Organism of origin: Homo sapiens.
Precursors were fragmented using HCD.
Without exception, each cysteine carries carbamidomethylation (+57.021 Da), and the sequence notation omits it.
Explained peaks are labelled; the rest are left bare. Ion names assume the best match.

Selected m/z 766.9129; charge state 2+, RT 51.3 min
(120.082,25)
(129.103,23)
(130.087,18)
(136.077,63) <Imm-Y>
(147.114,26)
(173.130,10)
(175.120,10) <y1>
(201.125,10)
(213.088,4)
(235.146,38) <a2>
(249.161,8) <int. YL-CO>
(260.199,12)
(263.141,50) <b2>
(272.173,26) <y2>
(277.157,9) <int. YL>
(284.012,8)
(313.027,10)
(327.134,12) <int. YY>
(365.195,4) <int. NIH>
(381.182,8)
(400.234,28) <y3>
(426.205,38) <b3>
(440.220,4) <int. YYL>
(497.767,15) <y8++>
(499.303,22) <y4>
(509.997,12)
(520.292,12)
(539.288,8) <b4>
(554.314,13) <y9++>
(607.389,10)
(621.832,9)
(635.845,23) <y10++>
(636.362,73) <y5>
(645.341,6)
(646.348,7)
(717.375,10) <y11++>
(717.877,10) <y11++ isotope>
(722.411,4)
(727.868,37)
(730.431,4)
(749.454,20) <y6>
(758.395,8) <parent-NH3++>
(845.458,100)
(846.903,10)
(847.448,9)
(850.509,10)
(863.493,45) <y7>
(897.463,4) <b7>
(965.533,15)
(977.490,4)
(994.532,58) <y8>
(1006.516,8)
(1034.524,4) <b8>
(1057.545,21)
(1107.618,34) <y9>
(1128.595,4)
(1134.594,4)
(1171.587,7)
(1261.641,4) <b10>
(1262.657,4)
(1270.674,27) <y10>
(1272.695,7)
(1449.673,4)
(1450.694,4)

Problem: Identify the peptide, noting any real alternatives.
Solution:
1. VYYLMNIHVQPR, 99%

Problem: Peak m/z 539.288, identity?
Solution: The peak at m/z 539.288 is b4: the first 4 residues (VYYL), charge 1+.

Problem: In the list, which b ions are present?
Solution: b2, b3, b4, b7, b8 and b10.

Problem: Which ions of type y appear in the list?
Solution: y1, y2, y3, y4, y5, y6, y7, y8, y9, y10 and y11.